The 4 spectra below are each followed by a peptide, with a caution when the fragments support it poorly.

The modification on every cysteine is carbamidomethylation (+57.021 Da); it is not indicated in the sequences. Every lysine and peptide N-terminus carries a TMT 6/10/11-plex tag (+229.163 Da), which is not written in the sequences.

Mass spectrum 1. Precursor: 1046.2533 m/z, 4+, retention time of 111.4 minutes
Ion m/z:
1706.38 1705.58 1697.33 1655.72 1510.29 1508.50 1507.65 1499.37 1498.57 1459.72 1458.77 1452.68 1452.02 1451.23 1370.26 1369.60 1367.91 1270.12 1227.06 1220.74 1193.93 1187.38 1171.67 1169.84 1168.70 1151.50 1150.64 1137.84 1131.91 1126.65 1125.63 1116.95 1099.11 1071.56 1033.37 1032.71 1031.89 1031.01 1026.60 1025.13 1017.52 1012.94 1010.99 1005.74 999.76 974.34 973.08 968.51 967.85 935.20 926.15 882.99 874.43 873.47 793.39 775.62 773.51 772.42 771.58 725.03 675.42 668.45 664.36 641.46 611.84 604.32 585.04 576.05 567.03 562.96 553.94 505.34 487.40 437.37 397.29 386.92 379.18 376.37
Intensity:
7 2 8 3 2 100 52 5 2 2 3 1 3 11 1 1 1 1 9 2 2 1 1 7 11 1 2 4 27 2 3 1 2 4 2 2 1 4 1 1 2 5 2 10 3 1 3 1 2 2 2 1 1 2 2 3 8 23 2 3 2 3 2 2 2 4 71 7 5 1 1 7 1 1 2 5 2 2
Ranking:
  GHDLSPLASDILTNTSGS(+79.97)MDEGDDYLPPTTPAVEK (0.60)
  GHDLSPLASDILTNTS(+79.97)GSMDEGDDYLPPTTPAVEK (0.20)
  GHDLSPLASDILTNTSGSMDEGDDY(+79.97)LPPTTPAVEK (0.10)
Same sequence; the site is what is uncertain.
Precursor neutral mass: 4180.984 Da
Annotated peaks, assuming the first: 585.04 -> y9++; 1507.65 -> b26++; 772.42 -> y5; 1168.70 -> y9; 1451.23 -> b25++; 773.51 -> y5 M+1; 1169.84 -> y9 M+1; 505.34 -> y2; 386.92 -> y5++; 1071.56 -> y8; 604.32 -> y3; 1458.77 -> b26-H3PO4++; 1655.72 -> b29++; 775.62 -> b13++; 725.03 -> b12++; 668.45 -> b11++; 1150.64 -> y9-H2O; 1498.57 -> b26-H2O++; 641.46 -> y10++; 376.37 -> y1; 1151.50 -> y9-H2O M+1

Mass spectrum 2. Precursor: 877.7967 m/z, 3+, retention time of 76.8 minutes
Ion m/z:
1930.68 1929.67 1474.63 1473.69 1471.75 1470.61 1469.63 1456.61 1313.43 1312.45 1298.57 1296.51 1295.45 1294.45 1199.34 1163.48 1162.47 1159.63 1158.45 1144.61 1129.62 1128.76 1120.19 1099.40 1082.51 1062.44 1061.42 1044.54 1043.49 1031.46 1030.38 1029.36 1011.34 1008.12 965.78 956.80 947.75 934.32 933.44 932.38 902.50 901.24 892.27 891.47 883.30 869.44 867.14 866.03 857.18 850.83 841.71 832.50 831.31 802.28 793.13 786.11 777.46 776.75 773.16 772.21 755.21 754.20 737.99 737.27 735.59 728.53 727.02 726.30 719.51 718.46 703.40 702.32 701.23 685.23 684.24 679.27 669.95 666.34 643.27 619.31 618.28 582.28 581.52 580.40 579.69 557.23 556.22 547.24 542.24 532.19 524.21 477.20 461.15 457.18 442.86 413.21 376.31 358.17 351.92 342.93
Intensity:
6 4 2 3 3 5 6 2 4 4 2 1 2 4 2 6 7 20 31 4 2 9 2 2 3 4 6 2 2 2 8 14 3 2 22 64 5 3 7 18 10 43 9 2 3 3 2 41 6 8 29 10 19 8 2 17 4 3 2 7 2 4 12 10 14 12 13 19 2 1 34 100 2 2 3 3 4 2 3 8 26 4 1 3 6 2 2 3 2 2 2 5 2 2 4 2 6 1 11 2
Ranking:
  ETSAPSVQEPTLTETEPQTK (0.99)
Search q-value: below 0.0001
Precursor neutral mass: 2630.368 Da
Residues whose order the peaks leave open: E1-S3, P5-S6, P10-L12, P17-Q18
Annotated peaks: 702.32 -> y4; 956.80 -> b16-H2O++; 901.24 -> b15++ or b7; 866.03 -> y13++; 703.40 -> y4 M+1; 1158.45 -> b9; 841.71 -> b14-H2O++ or b14-NH3++; 618.28 -> b4; 965.78 -> b16++; 1159.63 -> b9 M+1; 831.31 -> y5; 726.30 -> b12-H2O++; 932.38 -> y6; 786.11 -> b13++; 1029.36 -> b8; 735.59 -> b12++; 728.53 -> y11-H2O++; 351.92 -> y4++; 832.50 -> y5 M+1; 737.27 -> y11++; 1128.76 -> b19++; 892.27 -> b15-H2O++ or b15-NH3++; 619.31 -> b4 M+1; 1030.38 -> b8 M+1; 802.28 -> b6; 933.44 -> y6 M+1; 1162.47 -> y8; 1163.48 -> y8 M+1; 1061.42 -> y7; 1469.63 -> b12; 477.20 -> y2; 1470.61 -> b12 M+1; 1062.44 -> y7 M+1; 883.30 -> b7-H2O; 684.24 -> y4-H2O; 776.75 -> b13-H2O++; 1011.34 -> b8-H2O; 1473.69 -> y11; 547.24 -> b3; 685.23 -> y4-H2O M+1; 1474.63 -> y11 M+1

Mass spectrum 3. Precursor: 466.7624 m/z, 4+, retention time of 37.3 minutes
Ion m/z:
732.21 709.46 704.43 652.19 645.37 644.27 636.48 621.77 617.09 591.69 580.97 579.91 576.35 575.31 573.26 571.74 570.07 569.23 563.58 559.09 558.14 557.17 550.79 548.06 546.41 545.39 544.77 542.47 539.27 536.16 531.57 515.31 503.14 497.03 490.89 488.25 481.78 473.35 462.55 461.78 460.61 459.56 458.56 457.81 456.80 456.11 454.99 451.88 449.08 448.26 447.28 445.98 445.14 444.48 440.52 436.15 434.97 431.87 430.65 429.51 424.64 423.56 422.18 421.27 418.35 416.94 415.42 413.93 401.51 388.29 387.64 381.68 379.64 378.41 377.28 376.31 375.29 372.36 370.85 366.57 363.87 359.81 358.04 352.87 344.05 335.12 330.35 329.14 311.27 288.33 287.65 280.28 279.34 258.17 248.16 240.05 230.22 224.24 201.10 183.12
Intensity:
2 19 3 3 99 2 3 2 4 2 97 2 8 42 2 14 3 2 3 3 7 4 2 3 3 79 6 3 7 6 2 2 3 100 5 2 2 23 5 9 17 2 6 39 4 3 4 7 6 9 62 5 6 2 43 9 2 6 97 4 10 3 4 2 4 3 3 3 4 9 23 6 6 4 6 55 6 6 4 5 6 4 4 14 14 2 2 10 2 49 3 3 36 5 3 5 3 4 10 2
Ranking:
  EEEDKAEQAK (0.99)
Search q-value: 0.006
Precursor neutral mass: 1863.020 Da
Residues whose order the peaks leave open: E1-E2, E3-D4
Annotated peaks: 645.37 -> b7++; 580.97 -> b6++; 545.39 -> b5++; 447.28 -> y2; 376.31 -> y1; 288.33 -> y3++; 575.31 -> y3; 709.46 -> b8++; 352.87 -> y4++; 571.74 -> b6-H2O++; 448.26 -> y2 M+1; 388.29 -> y5++; 576.35 -> y3 M+1; 377.28 -> y1 M+1; 704.43 -> y4; 732.21 -> b4; 488.25 -> b2

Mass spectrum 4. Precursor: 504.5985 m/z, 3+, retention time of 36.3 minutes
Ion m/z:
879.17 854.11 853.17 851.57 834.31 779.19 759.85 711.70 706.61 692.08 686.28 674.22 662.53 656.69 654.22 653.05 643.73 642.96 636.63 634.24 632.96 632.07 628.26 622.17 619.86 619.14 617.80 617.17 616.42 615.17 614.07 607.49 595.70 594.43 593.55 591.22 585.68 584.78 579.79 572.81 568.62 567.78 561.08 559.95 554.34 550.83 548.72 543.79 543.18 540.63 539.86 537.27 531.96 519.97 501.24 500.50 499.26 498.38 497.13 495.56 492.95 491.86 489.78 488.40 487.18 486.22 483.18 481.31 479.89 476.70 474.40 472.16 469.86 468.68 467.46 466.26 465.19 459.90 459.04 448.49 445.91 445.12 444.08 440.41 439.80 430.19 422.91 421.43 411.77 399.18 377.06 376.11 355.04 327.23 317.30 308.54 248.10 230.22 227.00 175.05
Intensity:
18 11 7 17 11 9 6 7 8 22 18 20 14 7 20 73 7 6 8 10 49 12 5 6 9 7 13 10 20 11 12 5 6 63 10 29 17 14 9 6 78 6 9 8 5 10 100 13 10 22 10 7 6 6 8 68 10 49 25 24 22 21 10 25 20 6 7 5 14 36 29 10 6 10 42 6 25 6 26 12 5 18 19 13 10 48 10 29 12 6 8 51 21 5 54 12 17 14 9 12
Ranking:
  M(+15.99)EFPEQEK (0.80)
  something else (0.20)
Precursor neutral mass: 1510.774 Da
Annotated peaks: 568.62 -> b7++ or y7++; 653.05 -> b3; 317.30 -> y3++; 376.11 -> y1; 632.96 -> y3; 498.38 -> parent-H2O+++; 430.19 -> y5++; 654.22 -> b3 M+1; 879.17 -> b5

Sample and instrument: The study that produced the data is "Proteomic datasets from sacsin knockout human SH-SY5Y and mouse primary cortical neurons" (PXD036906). Sample from Mus musculus. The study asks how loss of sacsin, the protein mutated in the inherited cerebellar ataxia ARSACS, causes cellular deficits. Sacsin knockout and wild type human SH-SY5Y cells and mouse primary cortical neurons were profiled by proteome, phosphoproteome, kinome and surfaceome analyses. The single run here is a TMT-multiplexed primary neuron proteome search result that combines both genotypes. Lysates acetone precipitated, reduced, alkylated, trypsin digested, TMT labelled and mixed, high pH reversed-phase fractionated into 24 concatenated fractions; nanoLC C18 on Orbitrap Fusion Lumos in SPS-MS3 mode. Enzyme used for proteolysis: trypsin. Which fragmentation method? CID. Expect fragment mass errors of up to 0.5 m/z.